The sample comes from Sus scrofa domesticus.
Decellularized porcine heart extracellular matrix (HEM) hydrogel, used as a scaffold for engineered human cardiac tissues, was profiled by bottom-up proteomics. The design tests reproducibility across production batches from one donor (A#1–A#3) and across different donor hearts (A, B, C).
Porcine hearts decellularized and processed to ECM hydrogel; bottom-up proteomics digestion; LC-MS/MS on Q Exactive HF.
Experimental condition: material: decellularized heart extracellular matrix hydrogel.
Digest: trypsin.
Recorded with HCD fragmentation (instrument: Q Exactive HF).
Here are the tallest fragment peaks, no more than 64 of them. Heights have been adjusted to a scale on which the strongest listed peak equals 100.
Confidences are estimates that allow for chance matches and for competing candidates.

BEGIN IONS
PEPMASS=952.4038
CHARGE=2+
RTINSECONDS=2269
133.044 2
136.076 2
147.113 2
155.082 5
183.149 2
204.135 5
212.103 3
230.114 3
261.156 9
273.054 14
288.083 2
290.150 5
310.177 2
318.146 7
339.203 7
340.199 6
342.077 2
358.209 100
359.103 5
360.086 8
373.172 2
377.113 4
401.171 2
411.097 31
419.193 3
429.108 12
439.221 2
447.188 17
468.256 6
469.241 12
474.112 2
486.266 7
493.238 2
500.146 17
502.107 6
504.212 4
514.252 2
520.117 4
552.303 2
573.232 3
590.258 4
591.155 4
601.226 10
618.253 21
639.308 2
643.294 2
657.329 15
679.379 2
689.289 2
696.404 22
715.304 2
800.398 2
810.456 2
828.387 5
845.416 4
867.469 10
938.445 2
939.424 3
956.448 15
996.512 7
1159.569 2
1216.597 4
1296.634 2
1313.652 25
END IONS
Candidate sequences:
  C[Pyro-carbamidomethyl]ESC[Carbamidomethyl]APGYEGNPIQPGGK (more likely than not, 75%)
Assigned peaks: 133.044 [immonium C(cam)] | 136.076 [immonium Y] | 147.113 [y(1)] | 155.082 [int. PG] | 204.135 [y(2)] | 212.103 [int. NP] | 261.156 [y(3)] | 273.054 [b(2)] | 318.146 [int. PGY] | 339.203 [int. PIQ] | 340.199 [y(4)-H2O] | 342.077 [b(3)-H2O] | 358.209 [y(4)] | 359.103 [int. ESC[Carbamidomethyl]-H2O] | 360.086 [b(3)] | 377.113 [int. ESC[Carbamidomethyl]] | 447.188 [int. PGYE] | 469.241 [y(5)-NH3] | 486.266 [y(5)] | 502.107 [b(4)-H2O] | 504.212 [int. PGYEG] | 520.117 [b(4)] | 591.155 [b(5)] | 618.253 [int. PGYEGN] | 657.329 [y(13)++] | 679.379 [y(7)-NH3] | 696.404 [y(7)] | 867.469 [y(9)] | 996.512 [y(10)] | 1159.569 [y(11)] | 1216.597 [y(12)] | 1296.634 [y(13)-NH3] | 1313.652 [y(13)]